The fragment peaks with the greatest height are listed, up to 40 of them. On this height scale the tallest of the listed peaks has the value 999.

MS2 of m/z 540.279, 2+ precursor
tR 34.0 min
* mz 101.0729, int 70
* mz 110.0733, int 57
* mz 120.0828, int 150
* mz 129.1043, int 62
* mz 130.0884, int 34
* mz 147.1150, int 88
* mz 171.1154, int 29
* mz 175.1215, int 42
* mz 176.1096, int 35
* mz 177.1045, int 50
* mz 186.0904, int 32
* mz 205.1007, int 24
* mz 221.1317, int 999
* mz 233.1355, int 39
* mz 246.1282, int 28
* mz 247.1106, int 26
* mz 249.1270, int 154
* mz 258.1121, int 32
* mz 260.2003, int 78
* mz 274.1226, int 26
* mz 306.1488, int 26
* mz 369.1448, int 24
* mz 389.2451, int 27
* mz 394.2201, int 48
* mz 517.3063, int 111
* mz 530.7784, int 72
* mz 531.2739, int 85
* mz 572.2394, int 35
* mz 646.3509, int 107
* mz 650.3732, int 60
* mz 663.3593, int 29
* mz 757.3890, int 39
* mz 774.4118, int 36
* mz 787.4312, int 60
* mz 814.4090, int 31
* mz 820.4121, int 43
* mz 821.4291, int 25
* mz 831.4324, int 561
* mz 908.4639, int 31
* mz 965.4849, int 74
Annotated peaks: y_1 +K at 147.1150, y_2 +I at 260.2003, y_3 +E at 389.2451, y_5 +GA at 517.3063, y_6 +E at 646.3509, y_7 +Q at 774.4118, y_8 +G at 831.4324, b_2 +TF at 249.1270, b_3 +G at 306.1488, y_1-H2O at 129.1043, y_1-NH3 at 130.0884, y_7-NH3 at 757.3890, y_8-NH3 at 814.4090, a_2 at 221.1317, precursor-H2O²⁺ at 531.2739, int FG-CO at 177.1045, int GQ at 186.0904, int FG at 205.1007, int QE at 258.1121, immonium Q at 101.0729, immonium F at 120.0828
Potential peptides: {"TFGQEGAEIK": "high"}
Formula: C47H74N12O17 | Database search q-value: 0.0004 | Residues whose order the peaks leave open: T1-F2, G6-A7

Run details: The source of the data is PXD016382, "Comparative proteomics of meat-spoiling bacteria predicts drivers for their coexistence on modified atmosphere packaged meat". The sample: material: bacterial cells; medium: meat simulation medium; time: exponential growth phase. Digestion enzyme: trypsin. Tandem mass spectra were obtained on Q Exactive HF-X by means of HCD fragmentation.